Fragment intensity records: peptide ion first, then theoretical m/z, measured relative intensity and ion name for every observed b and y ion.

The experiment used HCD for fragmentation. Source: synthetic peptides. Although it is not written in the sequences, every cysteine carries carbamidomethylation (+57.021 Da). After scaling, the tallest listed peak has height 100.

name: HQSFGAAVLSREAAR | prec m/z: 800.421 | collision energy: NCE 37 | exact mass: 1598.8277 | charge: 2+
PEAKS
peak_mz:1425.72 | y:10 | assignment:b14 / peak_mz:1354.69 | y:3 | assignment:b13 / peak_mz:1334.72 | y:26 | assignment:y13 / peak_mz:1283.65 | y:4 | assignment:b12
peak_mz:1247.69 | y:4 | assignment:y12 / peak_mz:1154.61 | y:3 | assignment:b11 / peak_mz:1100.62 | y:10 | assignment:y11 / peak_mz:972.56 | y:6 | assignment:y9
peak_mz:911.47 | y:5 | assignment:b9 / peak_mz:802.45 | y:4 | assignment:y7 / peak_mz:798.39 | y:5 | assignment:b8 / peak_mz:731.89 | y:53 | assignment:y14++
peak_mz:713.37 | y:5 | assignment:b14++ / peak_mz:699.32 | y:4 | assignment:b7 / peak_mz:667.86 | y:24 | assignment:y13++ / peak_mz:628.28 | y:4 | assignment:b6
peak_mz:624.35 | y:5 | assignment:y12++ / peak_mz:557.25 | y:4 | assignment:b5 / peak_mz:550.81 | y:3 | assignment:y11++ / peak_mz:500.23 | y:3 | assignment:b4
peak_mz:446.24 | y:10 | assignment:y4 / peak_mz:353.16 | y:13 | assignment:b3 / peak_mz:317.19 | y:27 | assignment:y3 / peak_mz:266.12 | y:100 | assignment:b2
peak_mz:246.16 | y:2 | assignment:y2 / peak_mz:175.12 | y:63 | assignment:y1
END

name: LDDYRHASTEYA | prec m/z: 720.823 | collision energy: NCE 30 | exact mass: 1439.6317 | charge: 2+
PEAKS
peak_mz:1212.53 | y:3 | assignment:y10 / peak_mz:1188.53 | y:35 | assignment:b10 / peak_mz:1097.50 | y:3 | assignment:y9 / peak_mz:1059.49 | y:8 | assignment:b9
peak_mz:958.44 | y:10 | assignment:b8 / peak_mz:934.44 | y:3 | assignment:y8 / peak_mz:871.41 | y:19 | assignment:b7 / peak_mz:800.37 | y:12 | assignment:b6
peak_mz:778.34 | y:3 | assignment:y7 / peak_mz:676.30 | y:31 | assignment:b11++ / peak_mz:663.31 | y:9 | assignment:b5 / peak_mz:606.77 | y:8 | assignment:y10++
peak_mz:594.77 | y:100 | assignment:b10++ / peak_mz:549.25 | y:4 | assignment:y9++ / peak_mz:530.25 | y:16 | assignment:b9++ / peak_mz:479.72 | y:21 | assignment:b8++
peak_mz:436.21 | y:12 | assignment:b7++ / peak_mz:400.69 | y:4 | assignment:b6++ / peak_mz:382.16 | y:3 | assignment:y3 / peak_mz:344.15 | y:5 | assignment:b3
peak_mz:253.12 | y:35 | assignment:y2 / peak_mz:229.12 | y:5 | assignment:b2
END

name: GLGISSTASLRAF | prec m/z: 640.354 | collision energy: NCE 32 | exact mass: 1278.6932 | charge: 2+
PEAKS
peak_mz:1109.59 | y:19 | assignment:y11 / peak_mz:1052.57 | y:4 | assignment:y10 / peak_mz:939.49 | y:100 | assignment:y9 / peak_mz:852.46 | y:35 | assignment:y8
peak_mz:774.40 | y:2 | assignment:b9 / peak_mz:765.43 | y:27 | assignment:y7 / peak_mz:664.38 | y:25 | assignment:y6 / peak_mz:616.33 | y:1 | assignment:b7
peak_mz:593.34 | y:15 | assignment:y5 / peak_mz:506.31 | y:5 | assignment:y4 / peak_mz:428.25 | y:4 | assignment:b5 / peak_mz:393.22 | y:5 | assignment:y3
peak_mz:341.22 | y:5 | assignment:b4 / peak_mz:237.12 | y:1 | assignment:y2 / peak_mz:228.13 | y:39 | assignment:b3 / peak_mz:171.11 | y:21 | assignment:b2
peak_mz:166.09 | y:9 | assignment:y1
END

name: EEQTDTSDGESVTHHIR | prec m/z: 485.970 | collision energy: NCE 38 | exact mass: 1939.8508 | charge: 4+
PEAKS
peak_mz:1035.53 | y:8 | assignment:y9 / peak_mz:849.47 | y:40 | assignment:y7 / peak_mz:762.44 | y:21 | assignment:y6 / peak_mz:663.37 | y:100 | assignment:y5
peak_mz:619.30 | y:12 | assignment:y11++ / peak_mz:575.78 | y:15 | assignment:y10++ / peak_mz:562.32 | y:56 | assignment:y4 / peak_mz:518.27 | y:35 | assignment:y9++
peak_mz:489.76 | y:3 | assignment:y8++ / peak_mz:488.20 | y:3 | assignment:b4 / peak_mz:425.26 | y:77 | assignment:y3 / peak_mz:387.15 | y:6 | assignment:b3
peak_mz:381.72 | y:12 | assignment:y6++ / peak_mz:332.19 | y:30 | assignment:y5++ / peak_mz:288.20 | y:29 | assignment:y2 / peak_mz:281.66 | y:22 | assignment:y4++
peak_mz:259.09 | y:8 | assignment:b2 / peak_mz:213.13 | y:3 | assignment:y3++ / peak_mz:175.12 | y:56 | assignment:y1
END

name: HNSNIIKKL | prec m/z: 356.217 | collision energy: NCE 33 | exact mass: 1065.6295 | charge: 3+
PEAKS
peak_mz:679.35 | y:5 | assignment:b6 / peak_mz:614.46 | y:2 | assignment:y5 / peak_mz:566.27 | y:34 | assignment:b5 / peak_mz:501.38 | y:18 | assignment:y4
peak_mz:453.18 | y:100 | assignment:b4 / peak_mz:388.29 | y:40 | assignment:y3 / peak_mz:339.14 | y:43 | assignment:b3 / peak_mz:260.20 | y:78 | assignment:y2
peak_mz:252.11 | y:79 | assignment:b2 / peak_mz:251.19 | y:2 | assignment:y4++ / peak_mz:227.10 | y:1 | assignment:b4++ / peak_mz:132.10 | y:7 | assignment:y1
END

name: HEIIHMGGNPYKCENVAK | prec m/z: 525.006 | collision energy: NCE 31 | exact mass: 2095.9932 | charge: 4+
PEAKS
peak_mz:1108.55 | y:2 | assignment:y9 / peak_mz:989.46 | y:6 | assignment:b9 / peak_mz:890.90 | y:6 | assignment:b15++ / peak_mz:848.43 | y:19 | assignment:y7
peak_mz:802.87 | y:4 | assignment:y14++ / peak_mz:734.34 | y:26 | assignment:y13++ / peak_mz:720.33 | y:30 | assignment:y6 / peak_mz:689.34 | y:2 | assignment:b12++
peak_mz:668.82 | y:26 | assignment:y12++ / peak_mz:653.99 | y:6 | assignment:y17+++ / peak_mz:640.31 | y:2 | assignment:y11++ / peak_mz:630.34 | y:9 | assignment:b5
peak_mz:627.29 | y:4 | assignment:b16+++ / peak_mz:625.29 | y:9 | assignment:b11++ / peak_mz:611.80 | y:9 | assignment:y10++ / peak_mz:594.27 | y:11 | assignment:b15+++
peak_mz:560.30 | y:6 | assignment:y5 / peak_mz:556.25 | y:4 | assignment:b14+++ / peak_mz:554.78 | y:7 | assignment:y9++ / peak_mz:543.76 | y:15 | assignment:b10++
peak_mz:535.58 | y:7 | assignment:y14+++ / peak_mz:513.24 | y:2 | assignment:b13+++ / peak_mz:495.23 | y:100 | assignment:b9++ / peak_mz:493.28 | y:26 | assignment:b4
peak_mz:438.21 | y:6 | assignment:b8++ / peak_mz:431.26 | y:4 | assignment:y4 / peak_mz:424.72 | y:4 | assignment:y7++ / peak_mz:409.70 | y:4 | assignment:b7++
peak_mz:381.19 | y:7 | assignment:b6++ / peak_mz:380.19 | y:11 | assignment:b3 / peak_mz:360.67 | y:2 | assignment:y6++ / peak_mz:317.22 | y:2 | assignment:y3
peak_mz:315.67 | y:30 | assignment:b5++ / peak_mz:267.11 | y:9 | assignment:b2 / peak_mz:218.15 | y:11 | assignment:y2 / peak_mz:147.11 | y:15 | assignment:y1
END

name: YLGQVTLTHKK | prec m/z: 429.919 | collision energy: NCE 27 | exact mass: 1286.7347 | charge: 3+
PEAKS
peak_mz:1011.59 | y:1 | assignment:y9 / peak_mz:826.51 | y:26 | assignment:y7 / peak_mz:727.45 | y:41 | assignment:y6 / peak_mz:626.40 | y:16 | assignment:y5
peak_mz:562.84 | y:42 | assignment:y10++ / peak_mz:561.30 | y:2 | assignment:b5 / peak_mz:513.31 | y:17 | assignment:y4 / peak_mz:506.30 | y:100 | assignment:y9++
peak_mz:477.79 | y:4 | assignment:y8++ / peak_mz:462.23 | y:3 | assignment:b4 / peak_mz:413.76 | y:10 | assignment:y7++ / peak_mz:412.27 | y:7 | assignment:y3
peak_mz:364.23 | y:4 | assignment:y6++ / peak_mz:334.18 | y:1 | assignment:b3 / peak_mz:277.15 | y:14 | assignment:b2 / peak_mz:275.21 | y:7 | assignment:y2
peak_mz:257.16 | y:2 | assignment:y4++ / peak_mz:147.11 | y:6 | assignment:y1
END